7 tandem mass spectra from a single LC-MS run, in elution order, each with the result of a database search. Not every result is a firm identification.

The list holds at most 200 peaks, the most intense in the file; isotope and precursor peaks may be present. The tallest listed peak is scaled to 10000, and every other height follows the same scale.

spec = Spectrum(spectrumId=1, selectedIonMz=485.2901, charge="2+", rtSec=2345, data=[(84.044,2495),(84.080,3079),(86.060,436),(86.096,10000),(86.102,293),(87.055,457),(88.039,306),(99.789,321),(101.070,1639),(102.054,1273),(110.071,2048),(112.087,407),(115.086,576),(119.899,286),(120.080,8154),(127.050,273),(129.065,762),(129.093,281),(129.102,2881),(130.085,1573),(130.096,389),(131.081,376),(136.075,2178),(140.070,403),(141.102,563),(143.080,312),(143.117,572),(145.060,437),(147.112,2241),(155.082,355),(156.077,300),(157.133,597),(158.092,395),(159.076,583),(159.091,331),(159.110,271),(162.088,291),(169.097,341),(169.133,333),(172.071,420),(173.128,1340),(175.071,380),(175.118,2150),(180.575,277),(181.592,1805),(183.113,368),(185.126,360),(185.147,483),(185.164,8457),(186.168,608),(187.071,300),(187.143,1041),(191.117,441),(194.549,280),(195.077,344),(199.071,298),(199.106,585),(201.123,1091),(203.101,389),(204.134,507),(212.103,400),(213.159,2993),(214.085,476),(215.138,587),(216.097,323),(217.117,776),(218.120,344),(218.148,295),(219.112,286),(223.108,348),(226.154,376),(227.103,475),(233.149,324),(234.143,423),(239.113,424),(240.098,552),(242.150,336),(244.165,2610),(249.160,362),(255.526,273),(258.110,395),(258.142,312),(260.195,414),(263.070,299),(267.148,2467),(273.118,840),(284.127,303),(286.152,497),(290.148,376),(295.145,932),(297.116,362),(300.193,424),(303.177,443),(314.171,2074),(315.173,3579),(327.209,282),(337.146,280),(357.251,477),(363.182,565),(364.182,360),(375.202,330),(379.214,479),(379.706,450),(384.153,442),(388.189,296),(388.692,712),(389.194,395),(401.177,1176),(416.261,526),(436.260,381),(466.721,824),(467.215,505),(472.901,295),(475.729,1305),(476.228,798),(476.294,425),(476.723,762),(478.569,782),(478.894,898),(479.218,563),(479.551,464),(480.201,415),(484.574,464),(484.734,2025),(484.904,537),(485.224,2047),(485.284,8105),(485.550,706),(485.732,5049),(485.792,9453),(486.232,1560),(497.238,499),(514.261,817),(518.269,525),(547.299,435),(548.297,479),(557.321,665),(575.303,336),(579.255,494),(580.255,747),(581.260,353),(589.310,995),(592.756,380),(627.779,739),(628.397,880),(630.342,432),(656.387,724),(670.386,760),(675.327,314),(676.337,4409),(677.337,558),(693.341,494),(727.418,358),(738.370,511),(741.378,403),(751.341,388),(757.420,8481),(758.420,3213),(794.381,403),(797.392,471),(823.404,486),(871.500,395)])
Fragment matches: y1 = 147.112; y2 = 244.165; y3 = 357.251; y6 = 670.386; y7 = 757.420; y7++ = 379.214; b2 = 213.159; b3 = 300.193; y1-H2O = 129.102; y1-NH3 = 130.085; y2-H2O = 226.154; a2 = 185.164; internal-ISG = 258.142; internal-SGQ = 273.118; internal-SGQQ = 401.177; Imm-Q-NH3 = 84.044; Imm-K-NH3 = 84.080; Imm-L/I = 86.096; Imm-Q = 101.070; a2 13C = 186.168; y7 13C = 758.420
Putative IDs:
- VISGQQLPK: possible, 40%

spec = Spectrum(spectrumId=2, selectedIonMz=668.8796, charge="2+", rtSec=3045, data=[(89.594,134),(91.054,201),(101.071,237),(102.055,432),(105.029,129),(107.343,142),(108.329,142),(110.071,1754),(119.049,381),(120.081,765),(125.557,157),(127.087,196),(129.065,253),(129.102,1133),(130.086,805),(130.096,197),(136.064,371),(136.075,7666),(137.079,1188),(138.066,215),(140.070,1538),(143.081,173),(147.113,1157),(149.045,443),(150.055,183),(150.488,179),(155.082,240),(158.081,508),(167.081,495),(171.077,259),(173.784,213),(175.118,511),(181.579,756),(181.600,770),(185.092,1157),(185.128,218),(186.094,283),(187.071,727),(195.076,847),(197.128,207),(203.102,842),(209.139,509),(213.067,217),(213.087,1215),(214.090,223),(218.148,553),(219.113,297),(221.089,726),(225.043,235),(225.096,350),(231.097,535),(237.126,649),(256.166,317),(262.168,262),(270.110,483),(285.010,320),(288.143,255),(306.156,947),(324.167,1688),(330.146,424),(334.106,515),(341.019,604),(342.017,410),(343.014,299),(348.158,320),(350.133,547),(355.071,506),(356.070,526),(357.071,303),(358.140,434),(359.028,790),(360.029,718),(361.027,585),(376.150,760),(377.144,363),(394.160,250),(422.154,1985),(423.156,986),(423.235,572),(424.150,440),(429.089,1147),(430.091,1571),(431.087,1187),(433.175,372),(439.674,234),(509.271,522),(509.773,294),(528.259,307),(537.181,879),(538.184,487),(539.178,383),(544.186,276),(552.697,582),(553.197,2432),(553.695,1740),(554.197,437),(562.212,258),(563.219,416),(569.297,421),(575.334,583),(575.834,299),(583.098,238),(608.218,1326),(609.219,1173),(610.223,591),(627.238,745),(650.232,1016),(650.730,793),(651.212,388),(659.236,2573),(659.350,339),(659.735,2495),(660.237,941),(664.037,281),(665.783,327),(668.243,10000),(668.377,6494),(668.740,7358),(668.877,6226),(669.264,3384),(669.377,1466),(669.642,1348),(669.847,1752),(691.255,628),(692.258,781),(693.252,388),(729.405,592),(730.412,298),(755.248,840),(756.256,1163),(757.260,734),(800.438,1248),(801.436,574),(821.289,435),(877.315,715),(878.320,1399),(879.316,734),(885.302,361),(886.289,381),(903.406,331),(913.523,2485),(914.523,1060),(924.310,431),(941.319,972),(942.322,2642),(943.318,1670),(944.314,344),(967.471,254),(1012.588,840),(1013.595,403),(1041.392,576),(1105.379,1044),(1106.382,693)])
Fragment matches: nothing assigned
Putative IDs: unassigned

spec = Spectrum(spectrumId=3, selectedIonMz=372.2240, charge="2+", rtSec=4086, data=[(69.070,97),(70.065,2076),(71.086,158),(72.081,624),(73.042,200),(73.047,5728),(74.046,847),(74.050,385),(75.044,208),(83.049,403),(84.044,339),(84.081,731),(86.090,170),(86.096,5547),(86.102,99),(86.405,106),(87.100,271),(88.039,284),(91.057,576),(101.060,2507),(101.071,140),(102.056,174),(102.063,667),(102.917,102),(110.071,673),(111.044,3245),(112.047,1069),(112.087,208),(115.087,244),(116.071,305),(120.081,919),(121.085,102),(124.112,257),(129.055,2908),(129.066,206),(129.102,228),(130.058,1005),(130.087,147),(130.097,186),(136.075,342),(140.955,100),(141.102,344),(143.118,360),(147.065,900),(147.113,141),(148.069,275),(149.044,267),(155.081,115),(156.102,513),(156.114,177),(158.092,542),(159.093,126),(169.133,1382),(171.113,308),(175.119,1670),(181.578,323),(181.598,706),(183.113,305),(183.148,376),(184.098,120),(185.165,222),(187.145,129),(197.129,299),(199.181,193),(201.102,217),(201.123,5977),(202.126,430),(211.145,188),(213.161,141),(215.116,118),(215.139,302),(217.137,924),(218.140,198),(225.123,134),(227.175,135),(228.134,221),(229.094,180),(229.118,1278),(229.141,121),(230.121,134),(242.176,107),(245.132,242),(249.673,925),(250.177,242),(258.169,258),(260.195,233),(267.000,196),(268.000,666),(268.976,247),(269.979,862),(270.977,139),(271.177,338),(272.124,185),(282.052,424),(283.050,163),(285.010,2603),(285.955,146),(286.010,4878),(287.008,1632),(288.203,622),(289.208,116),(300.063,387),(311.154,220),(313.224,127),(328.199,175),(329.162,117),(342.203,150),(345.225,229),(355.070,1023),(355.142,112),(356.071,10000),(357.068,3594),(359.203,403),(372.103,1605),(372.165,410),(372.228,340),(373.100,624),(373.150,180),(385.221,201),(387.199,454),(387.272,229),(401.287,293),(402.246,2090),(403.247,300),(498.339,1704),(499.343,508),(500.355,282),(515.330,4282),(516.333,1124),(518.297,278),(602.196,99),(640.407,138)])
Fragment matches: y1 = 175.119; y2 = 288.203; y3 = 345.225; y4 = 402.246; y5 = 515.330; y5++ = 258.169; b2 = 229.118; b3 = 342.203; y1-NH3 = 158.092; y2-NH3 = 271.177; y3-NH3 = 328.199; y4-NH3 = 385.221; a1 = 88.039; a2 = 201.123; internal-LGG = 228.134; Imm-L/I = 86.096; Imm-R-NH3 = 112.087; Imm-L/I 13C = 87.100; a2 13C = 202.126; b2 13C = 230.121; y2 13C = 289.208; y4 13C = 403.247; y5 13C = 516.333
Putative IDs:
- DILGGIR: possible, 60%

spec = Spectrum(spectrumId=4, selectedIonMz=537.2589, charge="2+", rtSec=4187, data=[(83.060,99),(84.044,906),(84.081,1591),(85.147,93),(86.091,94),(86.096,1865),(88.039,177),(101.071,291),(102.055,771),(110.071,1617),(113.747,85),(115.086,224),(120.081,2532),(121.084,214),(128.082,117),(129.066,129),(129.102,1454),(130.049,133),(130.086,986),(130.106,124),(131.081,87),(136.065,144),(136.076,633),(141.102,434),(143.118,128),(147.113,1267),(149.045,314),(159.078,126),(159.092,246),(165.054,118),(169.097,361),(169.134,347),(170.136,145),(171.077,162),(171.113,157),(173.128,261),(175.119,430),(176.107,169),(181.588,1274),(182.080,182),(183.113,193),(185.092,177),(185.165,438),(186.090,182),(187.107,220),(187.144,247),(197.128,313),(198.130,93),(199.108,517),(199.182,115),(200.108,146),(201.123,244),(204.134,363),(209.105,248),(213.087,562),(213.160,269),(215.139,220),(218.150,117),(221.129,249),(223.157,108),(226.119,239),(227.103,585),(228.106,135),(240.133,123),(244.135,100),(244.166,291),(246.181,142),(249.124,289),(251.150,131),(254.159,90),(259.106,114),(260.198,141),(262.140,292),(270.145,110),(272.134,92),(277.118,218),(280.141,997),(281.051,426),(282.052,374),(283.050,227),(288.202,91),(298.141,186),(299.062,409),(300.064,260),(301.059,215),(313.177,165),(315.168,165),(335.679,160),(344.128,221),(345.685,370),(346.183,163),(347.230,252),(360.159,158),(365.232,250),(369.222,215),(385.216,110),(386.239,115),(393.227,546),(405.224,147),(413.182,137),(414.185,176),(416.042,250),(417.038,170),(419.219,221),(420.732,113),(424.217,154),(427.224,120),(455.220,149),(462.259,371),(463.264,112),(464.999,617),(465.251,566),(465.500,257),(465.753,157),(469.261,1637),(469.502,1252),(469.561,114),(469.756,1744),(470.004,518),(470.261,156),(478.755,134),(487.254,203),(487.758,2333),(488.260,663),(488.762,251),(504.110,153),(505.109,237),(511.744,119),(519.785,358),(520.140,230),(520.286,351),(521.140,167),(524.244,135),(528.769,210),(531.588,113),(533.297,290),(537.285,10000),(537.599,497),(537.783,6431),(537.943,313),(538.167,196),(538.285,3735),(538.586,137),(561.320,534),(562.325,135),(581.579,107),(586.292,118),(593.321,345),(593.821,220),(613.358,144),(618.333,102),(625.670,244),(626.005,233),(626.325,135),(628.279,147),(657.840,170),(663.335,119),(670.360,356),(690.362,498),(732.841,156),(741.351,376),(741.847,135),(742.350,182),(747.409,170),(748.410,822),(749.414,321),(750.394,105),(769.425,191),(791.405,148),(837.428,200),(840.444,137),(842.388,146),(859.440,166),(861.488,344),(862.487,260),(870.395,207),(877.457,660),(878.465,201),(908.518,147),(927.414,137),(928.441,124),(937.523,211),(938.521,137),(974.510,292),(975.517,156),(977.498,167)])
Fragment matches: nothing assigned
Putative IDs: no reliable match

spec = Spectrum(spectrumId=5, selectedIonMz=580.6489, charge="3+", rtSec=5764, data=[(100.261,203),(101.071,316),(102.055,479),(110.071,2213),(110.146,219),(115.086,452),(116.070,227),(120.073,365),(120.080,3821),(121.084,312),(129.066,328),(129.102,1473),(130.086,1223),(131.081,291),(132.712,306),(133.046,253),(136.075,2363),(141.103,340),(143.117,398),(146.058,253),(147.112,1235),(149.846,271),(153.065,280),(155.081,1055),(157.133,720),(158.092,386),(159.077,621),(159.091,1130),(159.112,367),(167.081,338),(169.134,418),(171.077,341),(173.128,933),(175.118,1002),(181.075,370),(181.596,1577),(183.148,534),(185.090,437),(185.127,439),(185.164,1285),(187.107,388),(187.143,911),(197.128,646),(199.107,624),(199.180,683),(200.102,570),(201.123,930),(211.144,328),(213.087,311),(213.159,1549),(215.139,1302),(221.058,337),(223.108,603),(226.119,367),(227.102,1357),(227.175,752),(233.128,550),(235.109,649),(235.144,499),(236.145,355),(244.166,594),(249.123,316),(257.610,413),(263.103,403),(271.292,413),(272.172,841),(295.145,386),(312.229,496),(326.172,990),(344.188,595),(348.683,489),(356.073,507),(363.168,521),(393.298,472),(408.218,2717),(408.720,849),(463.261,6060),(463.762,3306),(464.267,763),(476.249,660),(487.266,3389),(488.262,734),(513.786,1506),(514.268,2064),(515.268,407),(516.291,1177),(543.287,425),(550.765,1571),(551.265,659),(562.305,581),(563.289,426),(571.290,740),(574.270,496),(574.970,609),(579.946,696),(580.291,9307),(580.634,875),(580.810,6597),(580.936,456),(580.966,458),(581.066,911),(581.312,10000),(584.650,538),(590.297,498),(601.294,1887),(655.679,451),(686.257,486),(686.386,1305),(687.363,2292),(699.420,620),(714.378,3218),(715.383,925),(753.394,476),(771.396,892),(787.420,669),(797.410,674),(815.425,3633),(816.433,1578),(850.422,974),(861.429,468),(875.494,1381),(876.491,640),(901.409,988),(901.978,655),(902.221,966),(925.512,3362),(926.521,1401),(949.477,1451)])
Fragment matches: y1 = 147.112; y4 = 487.266; y6 = 699.420; y8 = 925.512; y8++ = 463.261; y9++ = 513.786; b4 = 514.268; b5 = 601.294; b6 = 714.378; b7 = 815.425; b7++ = 408.218; b14++ = 797.410; y1-H2O = 129.102; y1-NH3 = 130.086; b4-NH3++ = 249.123; b6-H2O++ = 348.683; a6 = 686.386; p-NH3+++ = 574.970; internal-PEV = 326.172; Imm-E = 102.055; Imm-W = 159.091; b7++ 13C = 408.720; y8++ 13C = 463.762; y8++ 13C2 = 464.267; b4 13C = 515.268; b6 13C = 715.383; b7 13C = 816.433; y8 13C = 926.521
Putative IDs:
- RELDSITPEVLPGWK: probable, 90%
Error: -0.3 ppm

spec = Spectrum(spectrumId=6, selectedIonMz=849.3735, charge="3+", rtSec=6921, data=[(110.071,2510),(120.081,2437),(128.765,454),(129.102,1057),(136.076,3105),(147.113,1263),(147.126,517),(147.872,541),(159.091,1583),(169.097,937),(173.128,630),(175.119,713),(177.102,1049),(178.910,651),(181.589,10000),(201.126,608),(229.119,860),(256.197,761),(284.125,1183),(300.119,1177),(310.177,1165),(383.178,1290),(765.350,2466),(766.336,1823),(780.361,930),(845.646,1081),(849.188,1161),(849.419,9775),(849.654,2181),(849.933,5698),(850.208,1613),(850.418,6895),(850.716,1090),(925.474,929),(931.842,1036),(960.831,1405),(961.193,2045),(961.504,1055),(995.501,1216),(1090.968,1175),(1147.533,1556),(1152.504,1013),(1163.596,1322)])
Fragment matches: nothing assigned
Putative IDs: none found

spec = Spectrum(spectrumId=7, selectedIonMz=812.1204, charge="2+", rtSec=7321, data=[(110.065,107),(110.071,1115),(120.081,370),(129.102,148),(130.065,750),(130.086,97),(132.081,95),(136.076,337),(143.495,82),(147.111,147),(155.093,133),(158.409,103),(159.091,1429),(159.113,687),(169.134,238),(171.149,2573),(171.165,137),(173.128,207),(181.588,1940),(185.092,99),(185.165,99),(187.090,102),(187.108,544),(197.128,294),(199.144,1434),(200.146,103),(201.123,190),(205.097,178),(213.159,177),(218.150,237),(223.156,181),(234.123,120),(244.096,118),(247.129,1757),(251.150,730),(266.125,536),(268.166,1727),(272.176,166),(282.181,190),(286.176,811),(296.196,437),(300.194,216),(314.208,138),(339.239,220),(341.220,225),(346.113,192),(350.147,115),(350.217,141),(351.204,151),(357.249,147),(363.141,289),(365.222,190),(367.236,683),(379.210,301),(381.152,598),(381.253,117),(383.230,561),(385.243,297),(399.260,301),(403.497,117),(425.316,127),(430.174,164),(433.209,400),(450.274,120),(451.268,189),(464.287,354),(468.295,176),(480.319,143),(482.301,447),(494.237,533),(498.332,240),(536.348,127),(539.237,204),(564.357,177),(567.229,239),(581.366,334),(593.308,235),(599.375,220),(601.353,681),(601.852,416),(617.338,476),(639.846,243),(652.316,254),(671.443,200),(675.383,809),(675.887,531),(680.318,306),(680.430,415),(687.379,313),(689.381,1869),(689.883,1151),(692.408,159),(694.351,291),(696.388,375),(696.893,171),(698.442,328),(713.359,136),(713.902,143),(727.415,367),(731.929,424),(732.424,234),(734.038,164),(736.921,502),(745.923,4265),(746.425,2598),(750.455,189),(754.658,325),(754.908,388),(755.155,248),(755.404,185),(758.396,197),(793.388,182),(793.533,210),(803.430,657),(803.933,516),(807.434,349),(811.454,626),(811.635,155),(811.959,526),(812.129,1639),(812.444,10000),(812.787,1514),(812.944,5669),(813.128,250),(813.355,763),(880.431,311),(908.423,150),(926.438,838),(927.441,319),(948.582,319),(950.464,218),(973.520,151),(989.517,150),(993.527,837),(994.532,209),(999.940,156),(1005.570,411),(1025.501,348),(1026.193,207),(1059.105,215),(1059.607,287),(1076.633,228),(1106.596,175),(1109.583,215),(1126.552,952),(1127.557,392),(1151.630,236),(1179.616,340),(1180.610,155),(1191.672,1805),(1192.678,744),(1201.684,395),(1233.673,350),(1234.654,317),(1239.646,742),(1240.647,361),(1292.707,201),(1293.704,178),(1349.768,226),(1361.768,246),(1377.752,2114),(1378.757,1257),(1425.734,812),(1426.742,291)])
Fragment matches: nothing assigned
Putative IDs: not identified

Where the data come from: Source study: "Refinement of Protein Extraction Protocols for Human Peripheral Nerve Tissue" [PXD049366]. The sample derives from Homo sapiens. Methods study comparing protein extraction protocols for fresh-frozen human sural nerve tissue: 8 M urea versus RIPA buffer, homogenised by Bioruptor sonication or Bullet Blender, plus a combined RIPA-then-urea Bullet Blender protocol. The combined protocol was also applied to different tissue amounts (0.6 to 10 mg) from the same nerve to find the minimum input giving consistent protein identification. Conditions of this sample: material: sural nerve tissue, fresh frozen; extract: RIPA buffer then 8 M urea, Bullet Blender; dose: 10000 µg tissue. Enzyme used for proteolysis: trypsin. Spectra from Orbitrap Eclipse, fragmentation method HCD.